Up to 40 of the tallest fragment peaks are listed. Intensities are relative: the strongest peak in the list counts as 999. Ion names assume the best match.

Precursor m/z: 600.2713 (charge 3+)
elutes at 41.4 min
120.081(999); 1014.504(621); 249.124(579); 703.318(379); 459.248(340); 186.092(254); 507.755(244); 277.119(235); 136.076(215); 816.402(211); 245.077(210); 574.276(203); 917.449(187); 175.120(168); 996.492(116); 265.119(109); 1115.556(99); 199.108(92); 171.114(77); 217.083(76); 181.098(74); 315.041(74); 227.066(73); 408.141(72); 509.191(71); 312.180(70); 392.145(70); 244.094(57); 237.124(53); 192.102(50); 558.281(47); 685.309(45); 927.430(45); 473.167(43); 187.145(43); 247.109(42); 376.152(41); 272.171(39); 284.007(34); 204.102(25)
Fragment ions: 175.120 -> y1, 312.180 -> y2, 459.248 -> y3, 574.276 -> y4, 703.318 -> y5, 816.402 -> y6, 917.449 -> y7, 1014.504 -> y8, 507.755 -> y8++, 1115.556 -> y9, 558.281 -> y9++, 277.119 -> b2, 392.145 -> b3, 685.309 -> y5-H2O, 996.492 -> y8-H2O, 249.124 -> a2, 171.114 -> int TP-CO, 181.098 -> int TP-H2O, 199.108 -> int TP, 217.083 -> int ED-CO, 227.066 -> int ED-H2O, 237.124 -> int YT-CO, 245.077 -> int ED, 247.109 -> int YT-H2O, 265.119 -> int YT, 408.141 -> int DQ[+0.9840]Y, 509.191 -> int DQ[+0.9840]YT, 120.081 -> immonium F, 136.076 -> immonium Y
Plausible peptides:
1) FEDQ[+0.9840]YTPTIEDFHR (confidence 95%)
PTMs: deamidation on Q4; Molecular formula: C81H111N19O28; Cleavages seen: 11 of 13; Protein match: GTP-binding protein Rhes (RASD2, Q96D21); Organism: Homo sapiens

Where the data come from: This sample is of Homo sapiens origin. Proteins were proteolysed with trypsin. Fragmented by HCD.